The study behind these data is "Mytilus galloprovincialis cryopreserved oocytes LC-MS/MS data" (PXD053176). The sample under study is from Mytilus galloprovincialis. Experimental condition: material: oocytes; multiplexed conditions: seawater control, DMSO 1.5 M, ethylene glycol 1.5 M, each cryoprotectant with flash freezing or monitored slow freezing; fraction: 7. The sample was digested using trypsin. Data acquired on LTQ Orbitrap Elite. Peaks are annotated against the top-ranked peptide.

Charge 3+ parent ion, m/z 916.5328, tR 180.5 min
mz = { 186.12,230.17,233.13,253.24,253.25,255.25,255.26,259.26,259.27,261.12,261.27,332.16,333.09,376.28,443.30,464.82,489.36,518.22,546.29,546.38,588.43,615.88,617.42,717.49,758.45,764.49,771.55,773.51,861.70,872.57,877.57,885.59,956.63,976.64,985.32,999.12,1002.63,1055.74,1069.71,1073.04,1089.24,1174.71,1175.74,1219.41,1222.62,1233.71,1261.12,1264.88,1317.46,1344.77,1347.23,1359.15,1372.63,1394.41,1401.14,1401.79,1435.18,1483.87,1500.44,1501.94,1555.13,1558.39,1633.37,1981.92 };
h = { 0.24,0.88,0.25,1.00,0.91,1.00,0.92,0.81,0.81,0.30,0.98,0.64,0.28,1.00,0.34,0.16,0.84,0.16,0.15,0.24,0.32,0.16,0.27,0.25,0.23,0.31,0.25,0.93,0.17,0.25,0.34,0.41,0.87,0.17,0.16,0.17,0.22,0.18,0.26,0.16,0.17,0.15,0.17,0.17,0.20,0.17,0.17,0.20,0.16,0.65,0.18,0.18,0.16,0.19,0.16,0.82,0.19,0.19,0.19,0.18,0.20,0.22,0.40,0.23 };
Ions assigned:
376.28 → y(1) +K[TMT6plex]
489.36 → y(2) +L
588.43 → y(3) +V
773.51 → y(5) +GQ
872.57 → y(6) +V
1233.71 → y(9) +MTE
771.55 → b(3) +[TMT6plex]-K[TMT6plex]AL
885.59 → b(4) +N
443.30 → b(4)++
956.63 → b(5) +A
1069.71 → b(6) +L
1344.77 → b(8) +C[Carbamidomethyl]D
1401.79 → b(9) +G
333.09 → int C[Carbamidomethyl]DG
230.17 → tag ion
Top candidate: [TMT6plex]-K[TMT6plex]ALNALC[Carbamidomethyl]DGLMTEVGQVLK[TMT6plex]
Chance of being right: 0.99
Other candidates: none
Modified residues: a TMT 6/10/11-plex tag on the N-terminus, a TMT 6/10/11-plex tag on K1, carbamidomethylation on C7 and a TMT 6/10/11-plex tag on K19 | Error: +2.6 ppm | Cleavages seen: 12 of 18 | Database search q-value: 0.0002 | From protein: Enoyl-CoA hydratase (MGAL_10B090285, A0A8B6H4R2) | Position in protein: 62-80